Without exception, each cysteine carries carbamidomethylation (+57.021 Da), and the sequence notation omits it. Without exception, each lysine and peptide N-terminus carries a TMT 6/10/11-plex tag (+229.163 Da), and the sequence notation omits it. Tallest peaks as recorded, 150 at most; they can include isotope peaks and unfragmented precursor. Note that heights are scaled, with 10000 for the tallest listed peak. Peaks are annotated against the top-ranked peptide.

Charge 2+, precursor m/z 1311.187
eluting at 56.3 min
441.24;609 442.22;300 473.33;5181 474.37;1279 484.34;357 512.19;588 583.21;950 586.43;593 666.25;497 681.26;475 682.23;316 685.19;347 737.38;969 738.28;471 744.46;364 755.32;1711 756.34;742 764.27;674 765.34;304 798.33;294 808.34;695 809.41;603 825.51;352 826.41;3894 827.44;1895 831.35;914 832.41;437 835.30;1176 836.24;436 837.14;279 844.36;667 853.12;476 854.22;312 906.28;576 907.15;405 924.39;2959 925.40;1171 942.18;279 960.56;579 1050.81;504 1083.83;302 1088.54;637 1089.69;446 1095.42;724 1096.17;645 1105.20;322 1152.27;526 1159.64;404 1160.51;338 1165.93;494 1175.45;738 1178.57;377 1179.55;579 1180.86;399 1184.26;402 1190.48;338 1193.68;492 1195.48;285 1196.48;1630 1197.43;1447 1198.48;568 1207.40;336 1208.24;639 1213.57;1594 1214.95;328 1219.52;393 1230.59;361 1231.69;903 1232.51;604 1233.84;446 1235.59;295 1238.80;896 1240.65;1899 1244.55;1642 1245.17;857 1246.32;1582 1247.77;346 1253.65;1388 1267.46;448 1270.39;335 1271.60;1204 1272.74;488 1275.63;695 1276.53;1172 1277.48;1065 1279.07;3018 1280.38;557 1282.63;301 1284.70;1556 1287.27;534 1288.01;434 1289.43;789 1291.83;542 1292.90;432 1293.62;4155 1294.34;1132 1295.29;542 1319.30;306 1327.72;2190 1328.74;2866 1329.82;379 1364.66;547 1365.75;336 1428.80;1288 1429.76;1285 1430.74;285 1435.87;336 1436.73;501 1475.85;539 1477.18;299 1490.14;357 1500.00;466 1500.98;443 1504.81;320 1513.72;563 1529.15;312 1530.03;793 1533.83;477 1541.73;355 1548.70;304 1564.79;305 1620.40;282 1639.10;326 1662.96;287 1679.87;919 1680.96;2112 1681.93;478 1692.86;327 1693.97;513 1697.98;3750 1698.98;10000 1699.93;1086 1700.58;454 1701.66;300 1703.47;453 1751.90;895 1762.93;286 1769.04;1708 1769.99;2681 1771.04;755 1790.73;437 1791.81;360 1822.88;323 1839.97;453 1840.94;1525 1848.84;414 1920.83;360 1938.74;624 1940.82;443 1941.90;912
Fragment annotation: 473.33 y2 +PK; 586.43 y3 +I; 744.46 y5 +GT; 960.56 y7 +ES; 1088.54 y8 +Q; 1159.64 y9 +A; 1327.72 y11 +PA; 1428.80 y12 +T; 1697.98 y15 +PTA; 1769.04 y16 +A; 1839.97 y17 +A; 681.26 b5; 924.39 b8 +TAA; 1193.68 b11 +PTA; 1533.83 b15; 1213.57 y10-NH3; 1679.87 y15-H2O; 1680.96 y15-NH3; 1751.90 y16-NH3; 441.24 b3-H3PO4; 583.21 b5-H3PO4; 764.27 b6-H2O; 755.32 b7-H3PO4; 835.30 b7-H2O; 826.41 b8-H3PO4; 1276.53 b12-H2O; 1293.62 b13-H3PO4; 1364.66 b14-H3PO4; 1435.87 b15-H3PO4; 1692.86 b17-H3PO4; 474.37 y2 M+1; 756.34 b7-H3PO4 M+1; 765.34 b6-H2O M+1; 827.44 b8-H3PO4 M+1; 836.24 b7-H2O M+1; 925.40 b8 M+1; 1089.69 y8 M+1; 1160.51 y9 M+1; 1277.48 b12-H2O M+1; 1365.75 b14-H3PO4 M+1; 1429.76 y12 M+1; 1681.93 y15-NH3 M+1
Likeliest peptide: AAS[Phospho]AATAAPTATPAAQESGTIPK - confident
Elemental formula: C104[13C]8H188N27[15N]2O40P
Matched intensity: 40%
Bond coverage: 12 of 22
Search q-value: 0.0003
Protein: Alkyldihydroxyacetonephosphate synthase, peroxisomal (AGPS, O00116)
Location: 63-85
Protein's organism: Homo sapiens

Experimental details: The sample analysed here came from Homo sapiens. Sample details: strain: HEK293T; material: cells; extract: phosphopeptide enrichment (Fe-NTA); fraction: 5. Digest: trypsin. Run on Orbitrap Fusion Lumos, fragmented with CID. Low-resolution MS/MS; allow 0.5 m/z on fragment masses.